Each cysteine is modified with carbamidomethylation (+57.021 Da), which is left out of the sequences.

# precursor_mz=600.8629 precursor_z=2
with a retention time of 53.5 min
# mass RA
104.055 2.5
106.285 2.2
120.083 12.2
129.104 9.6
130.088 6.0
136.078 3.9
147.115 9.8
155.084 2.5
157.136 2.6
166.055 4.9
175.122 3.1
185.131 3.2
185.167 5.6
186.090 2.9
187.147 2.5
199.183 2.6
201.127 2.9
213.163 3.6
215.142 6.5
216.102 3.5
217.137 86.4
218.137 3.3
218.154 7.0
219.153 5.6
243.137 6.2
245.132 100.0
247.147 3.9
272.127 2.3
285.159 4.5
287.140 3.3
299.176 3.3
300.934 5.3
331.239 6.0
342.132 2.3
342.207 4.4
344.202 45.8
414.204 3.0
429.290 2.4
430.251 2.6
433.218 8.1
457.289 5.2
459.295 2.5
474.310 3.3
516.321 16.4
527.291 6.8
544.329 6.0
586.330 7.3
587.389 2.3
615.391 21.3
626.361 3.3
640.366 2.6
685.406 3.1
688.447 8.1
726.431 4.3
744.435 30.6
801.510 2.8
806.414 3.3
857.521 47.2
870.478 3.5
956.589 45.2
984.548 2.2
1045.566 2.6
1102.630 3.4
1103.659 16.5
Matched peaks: 120.083 is immonium F; 129.104 is y1-18; 130.088 is y1-17; 147.115 is y1; 157.136 is internal-IA-28; 185.131 is internal-IA; 185.167 is internal-VI-28; 186.090 is internal-GQ; 201.127 is y2-17; 213.163 is internal-VI; 215.142 is internal-IE-28; 217.137 is a2; 218.154 is y2; 219.153 is internal-FV-28; 243.137 is internal-IE; 245.132 is b2; 247.147 is internal-FV; 285.159 is internal-VGQ; 299.176 is internal-GQI; 331.239 is y3; 342.207 is internal-VIE; 344.202 is b3; 414.204 is internal-EVGQ; 429.290 is a4; 457.289 is b4; 459.295 is y4; 516.321 is y5; 586.330 is b5; 615.391 is y6; 685.406 is b6; 726.431 is y7-18; 744.435 is y7; 857.521 is y8; 870.478 is b8; 956.589 is y9; 1103.659 is y10
Possible identities: {"PFVIEVGQIAK": "firm"}
Modifications: none | Molecular formula: C57H93N13O15 | Precursor error: +16.5 ppm | Share of listed intensity explained: 84% | Backbone bonds with an ion: 10 of 10 | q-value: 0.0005 | Species: Brochothrix thermosphacta

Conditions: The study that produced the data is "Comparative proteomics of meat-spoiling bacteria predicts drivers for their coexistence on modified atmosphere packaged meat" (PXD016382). The sample: material: bacterial cells; medium: meat simulation medium; time: exponential growth phase. Proteins were digested with trypsin. Measured on Q Exactive HF-X (HCD).